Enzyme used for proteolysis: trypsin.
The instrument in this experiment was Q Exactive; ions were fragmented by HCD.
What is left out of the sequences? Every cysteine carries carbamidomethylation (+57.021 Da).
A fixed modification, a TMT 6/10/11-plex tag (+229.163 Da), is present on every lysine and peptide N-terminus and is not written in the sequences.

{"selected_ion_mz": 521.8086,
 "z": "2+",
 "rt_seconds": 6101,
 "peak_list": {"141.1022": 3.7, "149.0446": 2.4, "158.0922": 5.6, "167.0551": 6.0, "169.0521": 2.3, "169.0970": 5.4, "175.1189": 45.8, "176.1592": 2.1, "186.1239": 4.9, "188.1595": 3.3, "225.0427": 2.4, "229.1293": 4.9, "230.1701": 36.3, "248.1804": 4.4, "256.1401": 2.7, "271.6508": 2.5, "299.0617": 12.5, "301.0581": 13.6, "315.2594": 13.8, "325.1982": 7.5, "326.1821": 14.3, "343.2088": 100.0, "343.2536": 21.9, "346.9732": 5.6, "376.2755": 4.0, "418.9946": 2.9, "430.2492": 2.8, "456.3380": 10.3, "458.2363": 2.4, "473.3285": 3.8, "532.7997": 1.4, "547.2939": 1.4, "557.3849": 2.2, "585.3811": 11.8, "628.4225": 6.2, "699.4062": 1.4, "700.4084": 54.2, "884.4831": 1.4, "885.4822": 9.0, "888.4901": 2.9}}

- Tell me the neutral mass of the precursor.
  Subtract 1.00728 from the m/z and multiply the result by 2: 1041.603 Da.

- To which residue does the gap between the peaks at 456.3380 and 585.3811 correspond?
  That is a gap of 129.0431, so it matches glutamate (E) (residue mass 129.0426).

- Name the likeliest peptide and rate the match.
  {"IIEDPAR": "98%"}

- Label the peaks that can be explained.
  343.2088  y3
700.4084  b4
175.1189  y1
230.1701  tag ion
343.2536  b1
326.1821  y3-NH3
315.2594  a1
585.3811  b3
456.3380  b2
325.1982  y3-H2O
158.0922  y1-NH3
169.0970  int. PA
229.1293  y2-NH3
141.1022  int. PA-CO
458.2363  y4
557.3849  a3

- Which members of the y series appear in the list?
  y1, y3 and y4.

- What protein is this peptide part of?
  Echinoderm microtubule-associated protein-like 2 (EML2, O95834), residues 416 to 422.

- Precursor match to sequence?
  Error +0.5 ppm vs. calculated m/z 521.8084.